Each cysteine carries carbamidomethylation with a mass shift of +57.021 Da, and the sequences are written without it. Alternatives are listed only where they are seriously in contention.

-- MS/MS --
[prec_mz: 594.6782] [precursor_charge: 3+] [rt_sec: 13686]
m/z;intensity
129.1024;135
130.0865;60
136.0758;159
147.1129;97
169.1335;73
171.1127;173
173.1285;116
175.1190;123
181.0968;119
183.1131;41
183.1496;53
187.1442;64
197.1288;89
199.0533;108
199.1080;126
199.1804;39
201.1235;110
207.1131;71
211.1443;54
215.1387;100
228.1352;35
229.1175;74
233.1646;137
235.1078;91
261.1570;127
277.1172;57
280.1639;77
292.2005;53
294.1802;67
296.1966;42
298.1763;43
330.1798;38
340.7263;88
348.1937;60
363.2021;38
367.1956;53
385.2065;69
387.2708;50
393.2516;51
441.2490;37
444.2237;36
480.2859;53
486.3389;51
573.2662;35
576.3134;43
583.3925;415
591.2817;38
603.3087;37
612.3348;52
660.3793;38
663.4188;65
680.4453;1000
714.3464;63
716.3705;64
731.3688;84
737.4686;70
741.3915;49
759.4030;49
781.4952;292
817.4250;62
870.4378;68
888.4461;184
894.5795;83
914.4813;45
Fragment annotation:
y1 +R: 175.1190
y3 +VL: 387.2708
y4 +V: 486.3389
y5 +P: 583.3925
y5(2+): 292.2005
y6 +P: 680.4453
y6(2+): 340.7263
y7 +T: 781.4952
y8 +I: 894.5795
b2 +PT: 199.1080
b3 +V: 298.1763
b4 +S: 385.2065
b7 +LGG: 612.3348
b8 +F: 759.4030
b9 +E: 888.4461
y6-NH3: 663.4188
b2-H2O: 181.0968
b3-H2O: 280.1639
b4-H2O: 367.1956
b5-H2O: 480.2859
b8-H2O: 741.3915
b9-H2O: 870.4378
a2: 171.1127
int. PV-CO: 169.1335
int. TV-CO: 173.1285
int. TV-H2O: 183.1131
int. IT-CO: 187.1442
int. PV: 197.1288
int. TV: 201.1235
int. IT: 215.1387
int. LGG: 228.1352
int. FE: 277.1172
int. PPV: 294.1802
int. PVV: 296.1966
int. PPVV: 393.2516
Peptide candidates:
1) PTVSLGGFEITPPVVLR, probability 0.99
Calculated mass: 1781.0087 Da | Intensity explained: 68% | Backbone bonds with an ion: 12 of 16 | Protein match: Nucleophosmin (NPM1, P06748) | Position in protein: 85-101 | Species: Homo sapiens | Neutral mass: 1781.013 Da | Residues whose order the peaks leave open: P1-T2, L5-G7, V15-L16

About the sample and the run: Sample origin: Homo sapiens. Sample details: material: cell line; strain: OVKATE. Dissociation method: HCD.